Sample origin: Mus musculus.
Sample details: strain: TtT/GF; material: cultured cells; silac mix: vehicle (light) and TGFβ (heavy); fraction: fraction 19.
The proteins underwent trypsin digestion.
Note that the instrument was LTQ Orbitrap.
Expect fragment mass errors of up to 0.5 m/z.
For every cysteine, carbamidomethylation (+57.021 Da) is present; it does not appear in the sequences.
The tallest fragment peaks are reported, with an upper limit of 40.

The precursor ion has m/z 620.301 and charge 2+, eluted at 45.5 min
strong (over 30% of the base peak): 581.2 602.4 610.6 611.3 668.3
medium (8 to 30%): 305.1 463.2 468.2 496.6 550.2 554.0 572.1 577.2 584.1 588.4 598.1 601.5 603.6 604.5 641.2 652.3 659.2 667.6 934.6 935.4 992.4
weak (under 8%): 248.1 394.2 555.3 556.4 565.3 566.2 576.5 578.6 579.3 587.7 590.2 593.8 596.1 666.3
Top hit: CSGPGLSPGM[Oxidation]VR[Label:13C(6)] - moderate or CSGPGLSP[Oxidation]GMVR[Label:13C(6)] - very low
The doubt is over which residue is modified.
Assigned peaks, assuming the first: 581.2 (y(5)), 668.3 (y(6)), 935.4 (y(9)), 468.2 (y(9)++), 992.4 (y(10)), 496.6 (y(10)++), 248.1 (b(2)), 305.1 (b(3)), 572.1 (b(6)), 659.2 (b(7)), 641.2 (b(7)-H2O), 611.3 (prec-H2O++)